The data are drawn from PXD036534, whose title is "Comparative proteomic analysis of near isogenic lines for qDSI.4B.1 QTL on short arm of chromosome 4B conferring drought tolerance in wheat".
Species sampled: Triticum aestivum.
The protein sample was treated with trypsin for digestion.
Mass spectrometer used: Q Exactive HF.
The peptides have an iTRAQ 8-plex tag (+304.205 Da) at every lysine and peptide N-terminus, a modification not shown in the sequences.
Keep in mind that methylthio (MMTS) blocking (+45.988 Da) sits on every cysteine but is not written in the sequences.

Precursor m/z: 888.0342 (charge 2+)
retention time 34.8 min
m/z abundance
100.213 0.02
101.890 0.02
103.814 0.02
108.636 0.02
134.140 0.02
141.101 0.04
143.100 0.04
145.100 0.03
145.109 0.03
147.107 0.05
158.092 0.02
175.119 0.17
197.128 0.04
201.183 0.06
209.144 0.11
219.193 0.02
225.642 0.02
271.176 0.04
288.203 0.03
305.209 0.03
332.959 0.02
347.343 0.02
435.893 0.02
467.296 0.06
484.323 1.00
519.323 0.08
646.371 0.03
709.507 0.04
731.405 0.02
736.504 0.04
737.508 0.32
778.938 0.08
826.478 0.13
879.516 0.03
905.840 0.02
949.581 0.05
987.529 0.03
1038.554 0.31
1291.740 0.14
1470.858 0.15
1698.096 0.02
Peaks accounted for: 175.12 [y1 +R]; 288.20 [y2 +L]; 484.32 [y4 +PV]; 826.48 [y7 +LND]; 1038.55 [y9 +PD]; 737.51 [b1 +K]; 949.58 [b3 +PD]; 1291.74 [b6 +LND]; 646.37 [b6^2+]; 158.09 [y1-NH3]; 271.18 [y2-NH3]; 467.30 [y4-NH3]; 709.51 [a1]; 879.52 [precursor-NH3^2+]; 197.13 [PV internal]; 305.21 [tag ion]
Peptide: KPDLNDPVLR - almost certain, 99%
Elemental formula: C65[13C]14H135N21[15N]2O22
Calculated mass: 1774.0562 Da
Precursor error: -1.3 ppm
Share of listed intensity explained: 71%
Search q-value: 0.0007
Neutral mass: 1774.054 Da